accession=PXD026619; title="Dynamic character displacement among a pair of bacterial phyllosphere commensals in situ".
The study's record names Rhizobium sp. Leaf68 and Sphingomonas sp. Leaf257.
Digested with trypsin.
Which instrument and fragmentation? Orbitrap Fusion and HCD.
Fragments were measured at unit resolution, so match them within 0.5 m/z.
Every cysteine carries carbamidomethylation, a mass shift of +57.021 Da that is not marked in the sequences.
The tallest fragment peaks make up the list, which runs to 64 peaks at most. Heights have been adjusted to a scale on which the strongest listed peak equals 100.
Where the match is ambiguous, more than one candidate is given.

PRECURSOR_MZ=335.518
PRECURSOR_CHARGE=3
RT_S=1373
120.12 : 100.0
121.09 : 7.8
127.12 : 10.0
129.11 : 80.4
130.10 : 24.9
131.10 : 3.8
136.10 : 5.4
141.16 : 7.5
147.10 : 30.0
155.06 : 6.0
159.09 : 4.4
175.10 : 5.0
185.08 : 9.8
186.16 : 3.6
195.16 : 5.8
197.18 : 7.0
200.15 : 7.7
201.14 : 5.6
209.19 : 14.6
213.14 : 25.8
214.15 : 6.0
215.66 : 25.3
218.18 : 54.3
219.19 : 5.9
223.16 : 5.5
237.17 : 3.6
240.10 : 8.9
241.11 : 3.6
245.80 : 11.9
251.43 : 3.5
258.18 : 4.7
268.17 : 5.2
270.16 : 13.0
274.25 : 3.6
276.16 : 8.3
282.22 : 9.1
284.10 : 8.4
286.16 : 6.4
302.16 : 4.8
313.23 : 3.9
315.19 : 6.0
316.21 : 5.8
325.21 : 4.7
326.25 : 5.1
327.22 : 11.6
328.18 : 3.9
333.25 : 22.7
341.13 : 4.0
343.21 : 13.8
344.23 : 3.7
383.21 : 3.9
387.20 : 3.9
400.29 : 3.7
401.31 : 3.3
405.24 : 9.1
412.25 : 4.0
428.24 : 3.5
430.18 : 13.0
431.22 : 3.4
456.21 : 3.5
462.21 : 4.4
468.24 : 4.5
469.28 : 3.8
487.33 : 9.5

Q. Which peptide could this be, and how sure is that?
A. FKELGPDAK - 99%

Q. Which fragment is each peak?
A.
imm(F) 120.12
y_1-H2O 129.11
y_1 147.10
y_4²⁺ 215.66
y_2 218.18
b_2 276.16
y_3 333.25
b_3 405.24
y_4 or b_8²⁺ 430.18
y_5 487.33

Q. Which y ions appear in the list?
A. y1, y2, y3, y4 and y5.

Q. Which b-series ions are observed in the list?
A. b2 and b3.

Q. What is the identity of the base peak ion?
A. Peak m/z 120.12 -> imm(F): the immonium ion of phenylalanine.